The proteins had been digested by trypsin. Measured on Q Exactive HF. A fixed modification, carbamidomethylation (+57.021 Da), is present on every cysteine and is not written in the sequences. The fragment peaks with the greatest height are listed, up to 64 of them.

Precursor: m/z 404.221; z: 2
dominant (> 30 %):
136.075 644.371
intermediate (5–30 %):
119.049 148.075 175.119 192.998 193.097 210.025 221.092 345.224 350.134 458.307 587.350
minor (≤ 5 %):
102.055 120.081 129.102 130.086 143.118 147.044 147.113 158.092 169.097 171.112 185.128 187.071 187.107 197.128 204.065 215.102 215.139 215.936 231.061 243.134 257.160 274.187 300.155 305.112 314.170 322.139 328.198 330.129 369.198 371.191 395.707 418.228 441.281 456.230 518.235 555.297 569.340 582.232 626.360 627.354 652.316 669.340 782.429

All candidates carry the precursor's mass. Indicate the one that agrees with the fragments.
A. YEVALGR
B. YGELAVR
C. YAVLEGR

Choice B (YGELAVR). Per candidate, the matched b and y ions number 3 for A, 8 for B and 2 for C.

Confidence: 99%
Peak identities: E immonium at 102.06 | Y immonium at 136.08 | AV-CO internal at 143.12 | y1-NH3 at 158.09 | AV internal at 171.11 | y1 at 175.12 | LA internal at 185.13 | GE internal at 187.07 | a2 at 193.10 | EL-CO internal at 215.14 | b2 at 221.09 | EL internal at 243.13 | y2-NH3 at 257.16 | y2 at 274.19 | GEL internal at 300.16 | ELA internal at 314.17 | a3 at 322.14 | y3-NH3 at 328.20 | y3 at 345.22 | b3 at 350.13 | GELA internal at 371.19 | precursor-NH3 2+ at 395.71 | y4-NH3 at 441.28 | y4 at 458.31 | y5-H2O at 569.34 | y5 at 587.35 | y6-H2O at 626.36 | y6 at 644.37
Likely also present: VDDVINVSGHR (3+, m/z 404.21): b2 at 215.10 | b3 at 330.13 | y3 at 369.20 | y4 at 456.23 | y5 at 555.30 | y6 at 669.34 | y7 at 782.43